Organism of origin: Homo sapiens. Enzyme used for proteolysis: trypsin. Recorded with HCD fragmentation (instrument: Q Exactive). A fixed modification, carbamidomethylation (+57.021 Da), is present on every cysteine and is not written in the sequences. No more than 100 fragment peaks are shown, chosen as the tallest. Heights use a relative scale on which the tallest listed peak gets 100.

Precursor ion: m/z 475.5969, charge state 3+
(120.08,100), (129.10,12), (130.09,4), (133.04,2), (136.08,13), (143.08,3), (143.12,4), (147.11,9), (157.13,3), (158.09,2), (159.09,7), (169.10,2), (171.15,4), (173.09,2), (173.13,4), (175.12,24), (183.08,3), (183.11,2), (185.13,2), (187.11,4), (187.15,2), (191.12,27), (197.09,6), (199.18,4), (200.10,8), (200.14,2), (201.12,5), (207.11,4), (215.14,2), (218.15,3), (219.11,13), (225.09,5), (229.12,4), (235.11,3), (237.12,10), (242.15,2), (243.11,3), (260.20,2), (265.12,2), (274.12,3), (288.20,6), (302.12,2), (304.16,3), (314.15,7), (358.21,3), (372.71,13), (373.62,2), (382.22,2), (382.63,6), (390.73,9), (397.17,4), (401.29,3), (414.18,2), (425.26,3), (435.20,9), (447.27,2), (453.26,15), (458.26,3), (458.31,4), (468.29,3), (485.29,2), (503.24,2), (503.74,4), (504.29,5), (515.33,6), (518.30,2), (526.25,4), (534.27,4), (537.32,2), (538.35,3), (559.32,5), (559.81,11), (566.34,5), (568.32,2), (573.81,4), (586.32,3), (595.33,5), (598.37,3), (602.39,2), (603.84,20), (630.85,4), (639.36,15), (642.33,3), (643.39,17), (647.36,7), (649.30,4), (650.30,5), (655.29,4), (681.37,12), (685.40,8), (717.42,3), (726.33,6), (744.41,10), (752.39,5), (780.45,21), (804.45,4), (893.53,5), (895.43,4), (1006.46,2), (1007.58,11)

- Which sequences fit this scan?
  1. FAAQNLHQNLIR | 99%

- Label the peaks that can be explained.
  Imm-F	120.08
int AA	143.08
y1-NH3	158.09
y1	175.12
a2	191.12
int AQ	200.10
b2	219.11
int QN	243.11
y2	288.20
int AQN	314.15
y6++	390.73
y3	401.29
y7++	447.27
y8++	504.29
y4	515.33
y9-NH3++	559.81
y9++	568.32
y10-NH3++	595.33
y10++	603.84
y11-NH3++	630.85
y11++	639.36
y5	643.39
y6	780.45
y7	893.53
y8	1007.58

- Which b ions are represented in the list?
  b2.

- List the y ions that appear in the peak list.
  y1, y2, y3, y4, y5, y6, y7, y8, y9, y10 and y11.

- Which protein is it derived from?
  Integrin-linked kinase-associated serine/threonine phosphatase 2C (ILKAP, Q9H0C8), residues 162 to 173.

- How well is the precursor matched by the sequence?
  We calculate m/z 475.5968, so the error is +0.3 ppm.